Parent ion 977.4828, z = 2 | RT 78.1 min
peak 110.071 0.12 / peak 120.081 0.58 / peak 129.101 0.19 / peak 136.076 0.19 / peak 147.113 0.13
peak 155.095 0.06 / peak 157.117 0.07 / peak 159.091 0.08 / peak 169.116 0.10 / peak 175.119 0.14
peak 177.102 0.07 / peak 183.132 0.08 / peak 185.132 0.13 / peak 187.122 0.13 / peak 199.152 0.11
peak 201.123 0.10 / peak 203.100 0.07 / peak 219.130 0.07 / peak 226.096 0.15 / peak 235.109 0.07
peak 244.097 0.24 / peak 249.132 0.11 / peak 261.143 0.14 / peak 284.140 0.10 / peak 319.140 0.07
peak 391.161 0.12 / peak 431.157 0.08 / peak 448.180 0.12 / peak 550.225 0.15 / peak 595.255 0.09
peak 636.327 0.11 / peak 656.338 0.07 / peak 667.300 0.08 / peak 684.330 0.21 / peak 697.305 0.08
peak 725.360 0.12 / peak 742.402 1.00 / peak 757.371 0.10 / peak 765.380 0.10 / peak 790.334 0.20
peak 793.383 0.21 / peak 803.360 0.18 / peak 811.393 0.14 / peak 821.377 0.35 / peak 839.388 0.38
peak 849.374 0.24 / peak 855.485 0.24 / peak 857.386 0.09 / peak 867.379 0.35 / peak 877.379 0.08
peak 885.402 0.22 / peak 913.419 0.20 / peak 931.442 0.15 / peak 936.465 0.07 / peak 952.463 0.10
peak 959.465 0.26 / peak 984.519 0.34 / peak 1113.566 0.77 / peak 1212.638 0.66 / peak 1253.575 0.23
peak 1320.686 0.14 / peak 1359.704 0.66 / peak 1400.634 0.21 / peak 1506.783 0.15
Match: GFNEFFVEEIPAWVNR, 99%
Precursor mass error: +4.6 ppm
Matched intensity: 42%
Bonds covered: 9 of 15
Peak identities:
120.081  imm. F
159.091  imm. W
175.119  y1
177.102  a2
319.140  b3
391.161  int. FNE
431.157  b4-NH3
448.180  b4
595.255  b5
742.402  y6
855.485  y7
984.519  y8
1113.566  y9
1212.638  y10
1359.704  y11
1506.783  y12

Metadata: Proteolysis was carried out with trypsin.